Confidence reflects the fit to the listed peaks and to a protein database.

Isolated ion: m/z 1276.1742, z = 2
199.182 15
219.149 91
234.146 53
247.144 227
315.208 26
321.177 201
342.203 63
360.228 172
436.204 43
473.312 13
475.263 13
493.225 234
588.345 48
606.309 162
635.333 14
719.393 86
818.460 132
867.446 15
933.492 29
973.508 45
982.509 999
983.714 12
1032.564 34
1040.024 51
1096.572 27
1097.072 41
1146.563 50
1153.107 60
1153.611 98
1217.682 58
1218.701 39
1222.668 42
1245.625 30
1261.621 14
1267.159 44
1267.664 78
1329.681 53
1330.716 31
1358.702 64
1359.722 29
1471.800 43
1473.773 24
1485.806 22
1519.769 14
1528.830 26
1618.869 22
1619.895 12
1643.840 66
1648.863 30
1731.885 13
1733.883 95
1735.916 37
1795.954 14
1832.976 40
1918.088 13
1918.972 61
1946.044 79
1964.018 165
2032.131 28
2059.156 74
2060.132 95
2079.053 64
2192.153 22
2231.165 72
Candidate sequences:
- FVIIDPAFYRPAEVDVLLGDSSK (0.99)
Modifications: none; Elemental formula: C119H183N27O35; Matched intensity: 83%; Source protein: GDP-mannose 4,6-dehydratase (gmd, A0A3G8M7U0); Neutral mass: 2550.334 Da; Residues whose order the peaks leave open: F1-V2, P6-A7, P11-E13, S22-K23
Annotated peaks:
- a2, 219.149
- y2, 234.146
- b2, 247.144
- y3, 321.177
- internal-IID, 342.203
- b3, 360.228
- y4, 436.204
- b4, 473.312
- y5, 493.225
- b5, 588.345
- y6, 606.309
- internal-PAFYR, 635.333
- y7, 719.393
- y8, 818.460
- b15++, 867.446
- y9, 933.492
- b17++, 973.508
- y18++, 982.509
- y10, 1032.564
- y19++, 1040.024
- y20++, 1096.572
- y20++ iso1, 1097.072
- y21++, 1153.107
- y21++ iso1, 1153.611
- b10, 1222.668
- precursor-H2O++, 1267.159
- precursor-NH3++, 1267.664
- y13, 1329.681
- y14, 1485.806
- b13, 1519.769
- b14, 1618.869
- y15, 1648.863
- b15, 1733.883
- y16, 1795.954
- b16, 1832.976
- b17, 1946.044
- y18, 1964.018
- b18, 2059.156
- y19, 2079.053
- y20, 2192.153
- b20, 2231.165

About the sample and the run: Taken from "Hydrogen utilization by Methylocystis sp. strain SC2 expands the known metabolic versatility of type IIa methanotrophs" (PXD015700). Species: Methylocystis hydrogenophila. Cell pellets lysed by sonication in 2% sodium deoxycholate with TCEP at 95 °C, alkylated with iodoacetamide, digested with LysC and trypsin, SDC removed with TFA, C18 desalted; label-free LC-MS/MS on Q Exactive. Recorded for this sample: strain: SC2; material: cells. The digest was prepared with trypsin. Instrument for these spectra: Q Exactive.